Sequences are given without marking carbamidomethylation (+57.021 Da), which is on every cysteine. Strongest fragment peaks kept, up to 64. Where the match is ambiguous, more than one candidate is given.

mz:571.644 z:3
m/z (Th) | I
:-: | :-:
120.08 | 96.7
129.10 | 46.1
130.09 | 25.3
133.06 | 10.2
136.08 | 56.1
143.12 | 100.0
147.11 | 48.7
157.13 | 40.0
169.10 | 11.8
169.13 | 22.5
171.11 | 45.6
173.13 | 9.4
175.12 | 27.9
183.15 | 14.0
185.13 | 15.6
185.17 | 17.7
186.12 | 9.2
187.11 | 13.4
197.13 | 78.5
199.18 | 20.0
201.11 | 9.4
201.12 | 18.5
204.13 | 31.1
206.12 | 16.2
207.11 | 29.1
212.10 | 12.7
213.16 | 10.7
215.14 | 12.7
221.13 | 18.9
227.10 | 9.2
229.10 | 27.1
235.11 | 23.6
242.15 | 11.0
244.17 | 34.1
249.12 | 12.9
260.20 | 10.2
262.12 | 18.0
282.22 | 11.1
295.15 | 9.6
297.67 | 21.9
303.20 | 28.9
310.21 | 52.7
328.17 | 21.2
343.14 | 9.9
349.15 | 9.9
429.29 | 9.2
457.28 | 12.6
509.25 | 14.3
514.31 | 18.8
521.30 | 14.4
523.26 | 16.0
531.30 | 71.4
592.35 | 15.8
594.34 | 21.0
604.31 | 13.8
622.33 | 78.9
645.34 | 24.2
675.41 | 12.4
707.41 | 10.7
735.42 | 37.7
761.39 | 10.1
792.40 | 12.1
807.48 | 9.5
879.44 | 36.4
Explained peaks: imm. F at 120.08 | y1-H2O+ at 129.10 | y1-NH3+ at 130.09 | y1+ at 147.11 | y2-H2O+ at 186.12 | y2-NH3+ at 187.11 | b2-H2O+ at 197.13 | y2+ at 204.13 | b2+ at 215.14 | y3+ at 303.20 | int PMV at 328.17 | int NPM at 343.14 | int SFN at 349.15 | b5+ at 523.26 | y5+ at 531.30 | a6+ at 594.34 | b6+ at 622.33 | y6+ at 645.34 | b7+ at 735.42 | y7+ at 792.40 | y8+ at 879.44
First choice: LTHNGVIVSFNPMVGK
Confidence in the match: confident
Elemental formula: C77H125N21O21S; Share of listed intensity explained: 45%; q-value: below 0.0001; Protein: ER membrane protein complex subunit 1 (emc-1, H2L0C0); Residues: 553-568; Organism: Caenorhabditis elegans; Residues the ladder does not order: L1-T2, H3-G5, P12-M13

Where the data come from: Organisms in this study: Caenorhabditis elegans and Homo sapiens. Peptides were produced with trypsin as the protease. Fragmentation: HCD; instrument: Q Exactive HF.